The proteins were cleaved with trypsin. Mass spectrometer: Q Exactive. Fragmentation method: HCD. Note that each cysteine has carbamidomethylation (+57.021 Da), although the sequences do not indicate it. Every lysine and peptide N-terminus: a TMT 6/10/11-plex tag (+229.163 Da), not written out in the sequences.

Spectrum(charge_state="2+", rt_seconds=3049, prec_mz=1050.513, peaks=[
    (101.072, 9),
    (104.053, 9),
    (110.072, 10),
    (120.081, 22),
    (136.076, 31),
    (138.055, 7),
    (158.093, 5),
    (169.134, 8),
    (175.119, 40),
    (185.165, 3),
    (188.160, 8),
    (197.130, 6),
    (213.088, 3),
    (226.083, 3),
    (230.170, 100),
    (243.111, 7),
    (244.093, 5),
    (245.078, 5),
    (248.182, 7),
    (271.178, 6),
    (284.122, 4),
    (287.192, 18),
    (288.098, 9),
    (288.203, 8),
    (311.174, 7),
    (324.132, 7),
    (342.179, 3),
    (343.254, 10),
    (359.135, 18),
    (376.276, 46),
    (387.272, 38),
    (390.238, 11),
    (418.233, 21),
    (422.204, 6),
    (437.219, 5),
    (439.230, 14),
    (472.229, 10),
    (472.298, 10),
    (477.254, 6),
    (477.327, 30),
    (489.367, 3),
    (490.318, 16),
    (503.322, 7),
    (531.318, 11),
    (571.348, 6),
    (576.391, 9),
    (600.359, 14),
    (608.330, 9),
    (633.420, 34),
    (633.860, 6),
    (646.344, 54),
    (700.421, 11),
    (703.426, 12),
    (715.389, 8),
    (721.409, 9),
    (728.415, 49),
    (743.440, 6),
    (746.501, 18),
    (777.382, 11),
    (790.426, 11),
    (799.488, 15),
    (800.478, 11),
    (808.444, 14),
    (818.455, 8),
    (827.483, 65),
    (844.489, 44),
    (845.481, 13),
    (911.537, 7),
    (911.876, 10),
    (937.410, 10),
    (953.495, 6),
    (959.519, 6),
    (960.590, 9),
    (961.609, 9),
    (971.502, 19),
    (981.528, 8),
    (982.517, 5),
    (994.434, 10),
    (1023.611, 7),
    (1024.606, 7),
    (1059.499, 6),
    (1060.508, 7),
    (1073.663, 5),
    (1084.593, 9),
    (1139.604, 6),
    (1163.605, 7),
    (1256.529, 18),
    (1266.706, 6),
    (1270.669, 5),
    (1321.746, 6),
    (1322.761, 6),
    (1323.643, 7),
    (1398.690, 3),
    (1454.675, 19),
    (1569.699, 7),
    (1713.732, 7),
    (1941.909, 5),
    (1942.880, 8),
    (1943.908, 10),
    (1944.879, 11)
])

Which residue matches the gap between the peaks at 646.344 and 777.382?
With a residue mass of 131.040, methionine (M) matches the gap of 131.038.

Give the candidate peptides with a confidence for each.
GMLDMCGFDTGALDVIR
Certainty: 0.99

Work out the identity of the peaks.
imm M	104.053
imm F	120.081
y1-NH3+	158.093
y1+	175.119
intact tag	230.170
y2-NH3+	271.178
b1+	287.192
y2+	288.203
y3+	387.272
a2+	390.238
b2+	418.233
a3+	503.322
b3+	531.318
b4+	646.344
y7+	743.440
b5+	777.382
y8+	844.489
b6+	937.410
y9+	959.519
b7+	994.434
y11+	1163.605
b9+	1256.529
y12+	1323.643
y13+	1454.675
y14+	1569.699
b14+	1713.732

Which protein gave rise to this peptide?
RNA-binding protein RO60 (RO60, P10155), residues 515 to 531.

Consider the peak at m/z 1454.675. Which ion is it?
The peak at m/z 1454.675 comes from y13+, that is, the last 13 residues (MCGFDTGALDVIR), charge 1+.